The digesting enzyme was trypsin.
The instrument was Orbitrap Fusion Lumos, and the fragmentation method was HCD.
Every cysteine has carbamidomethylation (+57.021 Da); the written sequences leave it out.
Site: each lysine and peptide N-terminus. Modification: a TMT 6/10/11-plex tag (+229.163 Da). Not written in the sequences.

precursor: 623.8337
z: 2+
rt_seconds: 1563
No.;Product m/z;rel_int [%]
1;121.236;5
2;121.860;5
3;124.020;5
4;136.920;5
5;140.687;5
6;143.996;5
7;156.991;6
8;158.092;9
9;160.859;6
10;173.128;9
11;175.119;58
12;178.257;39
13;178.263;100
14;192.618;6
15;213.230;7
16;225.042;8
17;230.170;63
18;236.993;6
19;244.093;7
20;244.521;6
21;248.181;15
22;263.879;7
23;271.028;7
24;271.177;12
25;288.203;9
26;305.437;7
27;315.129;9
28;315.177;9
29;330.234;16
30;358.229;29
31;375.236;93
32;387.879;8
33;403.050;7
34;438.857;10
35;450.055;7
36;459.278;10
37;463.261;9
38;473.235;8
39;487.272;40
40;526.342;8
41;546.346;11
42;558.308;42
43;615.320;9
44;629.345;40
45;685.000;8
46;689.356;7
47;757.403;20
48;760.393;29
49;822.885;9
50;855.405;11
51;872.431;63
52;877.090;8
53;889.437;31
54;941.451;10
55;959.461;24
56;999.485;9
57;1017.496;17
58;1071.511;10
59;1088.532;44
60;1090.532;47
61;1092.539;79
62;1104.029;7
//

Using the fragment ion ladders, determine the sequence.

The neutral mass of the precursor (m/z 623.8337, 2+) is 1245.653 Da.

With water plus a proton (19.018) as the starting point, the y ladder from the C-terminus reads:
y1 175.119: +156.101 = R
y2 288.203: +113.084 = L/I
y3 375.236: +87.033 = S
y? 689.356: +314.120 = perhaps Q + W (order unknown)
y? 760.393: +71.037 = A
y? 889.437: +129.044 = E
Interval from the last y ion to the full peptide (MH+): 357.22 = Q with the terminal +229.16

b series (read from the N-terminus; start 1.007, a proton):
b1 358.229: +357.222 = Q with the terminal +229.16
b2 487.272: +129.043 = E
b3 558.308: +71.036 = A
b4 629.345: +71.037 = A
b5 757.403: +128.058 = Q
b6 872.431: +115.028 = D
b7 959.461: +87.030 = S
Remaining mass between the last b ion and MH+ - H2O: 269.19 = perhaps L/I + R (order unknown)

The peptide QEAAQDSLR is the match, with a theoretical mass of 1245.652 Da. These steps cannot tell L from I.

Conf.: 0.99
What each peak is:
375.236 → y3
872.431 → b6
230.170 → intact tag
175.119 → y1
558.308 → b3
629.345 → b4
487.272 → b2
889.437 → y8
760.393 → y7
358.229 → b1
959.461 → b7
757.403 → b5
330.234 → a1
271.177 → y2-NH3
855.405 → b6-NH3
459.278 → a2
941.451 → b7-H2O
158.092 → y1-NH3
315.129 → int(AQD)
615.320 → precursor-NH3++
288.203 → y2
473.235 → y4-NH3
689.356 → y6
244.093 → int(QD)